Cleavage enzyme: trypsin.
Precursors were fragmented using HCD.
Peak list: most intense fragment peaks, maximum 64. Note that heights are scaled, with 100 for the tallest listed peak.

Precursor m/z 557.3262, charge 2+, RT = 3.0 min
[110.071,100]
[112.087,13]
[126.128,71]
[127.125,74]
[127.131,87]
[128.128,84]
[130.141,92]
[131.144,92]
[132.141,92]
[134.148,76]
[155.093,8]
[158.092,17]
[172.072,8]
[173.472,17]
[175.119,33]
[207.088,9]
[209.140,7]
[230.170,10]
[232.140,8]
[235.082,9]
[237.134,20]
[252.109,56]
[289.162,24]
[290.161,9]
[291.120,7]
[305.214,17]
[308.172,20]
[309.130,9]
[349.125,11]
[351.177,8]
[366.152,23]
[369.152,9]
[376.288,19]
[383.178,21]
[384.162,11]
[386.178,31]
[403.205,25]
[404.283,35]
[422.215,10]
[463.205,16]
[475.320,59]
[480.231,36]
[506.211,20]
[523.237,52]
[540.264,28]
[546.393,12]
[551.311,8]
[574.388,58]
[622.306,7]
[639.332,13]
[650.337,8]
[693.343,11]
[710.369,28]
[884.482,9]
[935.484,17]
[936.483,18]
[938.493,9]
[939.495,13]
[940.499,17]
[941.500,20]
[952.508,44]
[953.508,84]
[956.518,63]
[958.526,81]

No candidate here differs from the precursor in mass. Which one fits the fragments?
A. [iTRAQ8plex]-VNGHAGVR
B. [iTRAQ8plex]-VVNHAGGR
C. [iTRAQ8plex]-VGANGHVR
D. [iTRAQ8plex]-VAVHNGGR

D fits best. b and y ions matched to peaks: 4 for A, 6 for B, 4 for C and 10 for D.

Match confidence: very strong
Peak annotations: {"110.071": "imm(H)", "475.320": "b2", "574.388": "b3", "523.237": "y5-NH3", "404.283": "b1", "175.119": "y1", "386.178": "y4-NH3", "540.264": "y5", "710.369": "y7", "403.205": "y4", "289.162": "y3", "366.152": "internal HNGG", "308.172": "internal AVH", "376.288": "a1", "158.092": "y1-NH3", "305.214": "intact tag", "639.332": "y6", "112.087": "imm(R-NH3)", "546.393": "a3", "693.343": "y7-NH3", "422.215": "internal AVHN", "290.161": "y3 isotope", "309.130": "internal HNG", "351.177": "internal VHN", "232.140": "y2", "622.306": "y6-NH3"}